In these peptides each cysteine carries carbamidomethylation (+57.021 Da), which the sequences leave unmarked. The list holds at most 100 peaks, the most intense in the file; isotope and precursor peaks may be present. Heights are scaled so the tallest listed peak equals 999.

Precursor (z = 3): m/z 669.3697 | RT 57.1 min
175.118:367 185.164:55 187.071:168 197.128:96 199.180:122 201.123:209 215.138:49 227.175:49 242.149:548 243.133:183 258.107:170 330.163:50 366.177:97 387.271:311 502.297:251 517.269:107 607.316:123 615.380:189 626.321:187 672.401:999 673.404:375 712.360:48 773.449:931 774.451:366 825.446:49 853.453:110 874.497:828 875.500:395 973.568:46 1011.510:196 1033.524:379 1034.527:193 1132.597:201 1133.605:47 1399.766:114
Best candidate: LQVEHPVTEVTTGLDLVR (prob. 0.99)
PTMs: none
Precursor mass error: +1.4 ppm
Intensity explained: 84%
Bonds covered: 10 of 17
Measured neutral mass: 2005.087 Da
Order not fixed by the main ion series: L1-Q2, V3-H5, P6-E9, L16-V17
Annotation: y_6 (672.401), y_7 (773.449), y_8 (874.497), b_2 (242.149), y_8+i (875.500), b_9 (1033.524), y_6+i (673.404), y_1 (175.118), y_7+i (774.451), y_3 (387.271), y_4 (502.297), int. VT (201.123), b_10 (1132.597), b_9+i (1034.527), y_5 (615.380), b_5 (607.316), y_13 (1399.766), b_9^2 (517.269), int. VEH (366.177), int. PV (197.128), int. VTE (330.163), b_10+i (1133.605), y_9 (973.568)

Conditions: Conditions of this sample: organism: Homo sapiens; material: dental calculus (ancient). The protein sample was treated with trypsin for digestion. For these measurements the instrument was Q Exactive HF.